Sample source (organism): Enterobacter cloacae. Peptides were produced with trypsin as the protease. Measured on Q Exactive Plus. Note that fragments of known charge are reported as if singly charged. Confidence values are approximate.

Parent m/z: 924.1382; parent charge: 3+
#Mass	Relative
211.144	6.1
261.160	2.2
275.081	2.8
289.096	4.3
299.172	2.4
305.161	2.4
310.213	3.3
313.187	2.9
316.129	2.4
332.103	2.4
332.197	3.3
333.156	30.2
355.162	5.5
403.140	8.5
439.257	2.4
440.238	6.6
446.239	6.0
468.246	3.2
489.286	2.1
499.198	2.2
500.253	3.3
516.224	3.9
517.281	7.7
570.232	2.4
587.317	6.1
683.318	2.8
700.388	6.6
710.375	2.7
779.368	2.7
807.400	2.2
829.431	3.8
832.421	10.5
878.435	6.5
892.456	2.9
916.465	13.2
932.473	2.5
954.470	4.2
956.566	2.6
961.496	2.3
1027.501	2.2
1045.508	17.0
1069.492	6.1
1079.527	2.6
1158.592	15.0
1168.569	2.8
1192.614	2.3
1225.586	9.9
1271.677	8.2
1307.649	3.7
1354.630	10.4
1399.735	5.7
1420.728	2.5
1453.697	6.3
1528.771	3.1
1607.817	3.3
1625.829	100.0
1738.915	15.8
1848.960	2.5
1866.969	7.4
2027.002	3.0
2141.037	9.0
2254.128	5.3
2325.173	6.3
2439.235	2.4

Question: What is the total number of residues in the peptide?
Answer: Peptide length = 25 residues.

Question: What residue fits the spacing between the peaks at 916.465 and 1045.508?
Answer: Measured gap 129.043 versus residue mass 129.043: a match to glutamate (E).

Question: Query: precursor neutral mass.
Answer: 2769.393 Da = 3 × (m/z − 1.00728).

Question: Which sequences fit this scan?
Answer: NAFIAINC(cam)GALPEQLLESELFGHAR (99%)

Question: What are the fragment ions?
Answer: y4 440.238 | y6 700.388 | y7 829.431 | y8 916.465 | y9 1045.508 | y10 1158.592 | y11 1271.677 | y12 1399.735 | y13 1528.771 | y14 1625.829 | y15 1738.915 | y17 1866.969 | y18 2027.002 | y19 2141.037 | y20 2254.128 | y21 2325.173 | b3 333.156 | b4 446.239 | b5 517.281 | y9-H2O 1027.501 | y14-H2O 1607.817 | y17-H2O 1848.960 | b3-NH3 316.129 | b5-NH3 500.253 | a3 305.161 | a5 489.286 | internal LP 211.144 | internal FI 261.160 | internal NC(cam) 275.081 | internal C(cam)GA 289.096 | internal AIN 299.172 | internal NC(cam)G 332.103 | internal AFI 332.197 | internal PEQ 355.162 | internal NC(cam)GA 403.140 | internal LPEQ 468.246 | internal PEQLLE 710.375